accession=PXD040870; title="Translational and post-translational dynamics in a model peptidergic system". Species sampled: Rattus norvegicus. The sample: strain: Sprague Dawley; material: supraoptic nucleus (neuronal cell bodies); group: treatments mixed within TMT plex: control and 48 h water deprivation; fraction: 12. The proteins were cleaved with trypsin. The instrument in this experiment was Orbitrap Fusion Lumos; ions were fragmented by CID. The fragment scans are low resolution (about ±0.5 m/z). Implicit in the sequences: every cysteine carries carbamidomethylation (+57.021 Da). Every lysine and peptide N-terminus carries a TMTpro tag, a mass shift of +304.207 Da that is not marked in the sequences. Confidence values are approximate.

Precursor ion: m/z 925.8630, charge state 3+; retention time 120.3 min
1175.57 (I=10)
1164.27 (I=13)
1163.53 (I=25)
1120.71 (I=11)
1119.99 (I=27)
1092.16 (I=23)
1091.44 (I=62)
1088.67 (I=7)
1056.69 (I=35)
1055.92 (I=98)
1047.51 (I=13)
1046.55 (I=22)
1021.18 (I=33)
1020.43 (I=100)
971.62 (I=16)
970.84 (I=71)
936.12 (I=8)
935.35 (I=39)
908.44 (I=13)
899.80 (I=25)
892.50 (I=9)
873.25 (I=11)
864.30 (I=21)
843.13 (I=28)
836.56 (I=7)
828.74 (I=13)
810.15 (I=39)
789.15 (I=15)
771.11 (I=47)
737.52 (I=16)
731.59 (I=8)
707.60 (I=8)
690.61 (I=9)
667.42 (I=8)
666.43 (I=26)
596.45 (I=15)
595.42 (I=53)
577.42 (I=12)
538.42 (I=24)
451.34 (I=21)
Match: AAAMAATPVPAASVAAAAAAVAAGSK [fairly confident]
Mods: only the fixed ones
Cleavages seen: 12 of 25
Source protein: Guanylate cyclase soluble subunit alpha-2 (Gucy1a2, Q9WVI4)
Position in protein: 50-75
Peak identities: 451.34 is y1+, 538.42 is y2+, 595.42 is y3+, 666.43 is y4+, 737.52 is y5+, 836.56 is y6+, 1120.71 is y10+, 892.50 is b7+, 1088.67 is b9+, 828.74 is b16++, 864.30 is b17++, 899.80 is b18++, 935.35 is b19++, 970.84 is b20++, 1020.43 is b21++, 1055.92 is b22++, 1091.44 is b23++, 1119.99 is b24++, 1163.53 is b25++, 577.42 is y3-H2O+, 596.45 is y3+ iso1, 667.42 is y4+ iso1